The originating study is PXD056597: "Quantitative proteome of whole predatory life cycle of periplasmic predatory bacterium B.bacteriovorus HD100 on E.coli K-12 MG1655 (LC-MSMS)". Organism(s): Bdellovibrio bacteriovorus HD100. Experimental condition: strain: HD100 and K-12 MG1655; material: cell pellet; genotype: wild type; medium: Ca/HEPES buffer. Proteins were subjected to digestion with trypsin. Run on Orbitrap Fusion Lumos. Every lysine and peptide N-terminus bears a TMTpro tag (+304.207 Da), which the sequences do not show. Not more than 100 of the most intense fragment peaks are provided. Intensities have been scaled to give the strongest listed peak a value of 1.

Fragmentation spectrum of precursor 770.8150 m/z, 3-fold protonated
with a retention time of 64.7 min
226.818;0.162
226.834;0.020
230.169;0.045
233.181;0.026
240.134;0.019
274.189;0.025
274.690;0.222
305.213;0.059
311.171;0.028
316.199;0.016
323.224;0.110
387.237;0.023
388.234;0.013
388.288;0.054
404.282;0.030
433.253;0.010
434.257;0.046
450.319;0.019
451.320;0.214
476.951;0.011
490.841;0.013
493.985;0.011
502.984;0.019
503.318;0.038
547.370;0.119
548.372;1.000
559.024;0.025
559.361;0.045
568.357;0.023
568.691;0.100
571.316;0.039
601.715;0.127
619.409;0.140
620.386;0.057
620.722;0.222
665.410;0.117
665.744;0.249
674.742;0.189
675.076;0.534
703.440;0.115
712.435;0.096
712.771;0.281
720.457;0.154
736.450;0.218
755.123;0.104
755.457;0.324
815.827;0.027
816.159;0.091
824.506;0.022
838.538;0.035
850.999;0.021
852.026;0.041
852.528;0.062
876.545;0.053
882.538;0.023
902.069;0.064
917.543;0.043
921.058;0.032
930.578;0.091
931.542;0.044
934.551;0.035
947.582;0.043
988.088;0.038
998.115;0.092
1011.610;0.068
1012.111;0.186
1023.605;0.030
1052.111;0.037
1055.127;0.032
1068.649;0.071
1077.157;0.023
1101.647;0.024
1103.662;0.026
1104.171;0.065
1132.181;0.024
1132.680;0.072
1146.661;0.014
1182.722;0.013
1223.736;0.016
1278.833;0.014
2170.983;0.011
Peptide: VSAANATLGGLAKPK
Match probability: 90%
Calculated monoisotopic mass: 2309.4253 Da
Matched intensity: 22%
Bonds covered: 5 of 14
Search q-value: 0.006
Source protein: Porin (Bd0574, Q6MQA4)
Protein positions: 332-346
Organism: Bdellovibrio bacteriovorus
Assignments: y2 = 548.372, y2^2 = 274.690, y1 = 451.320, intact tag = 305.213, b1 = 404.282, y7 = 1278.833, y3^2 = 490.841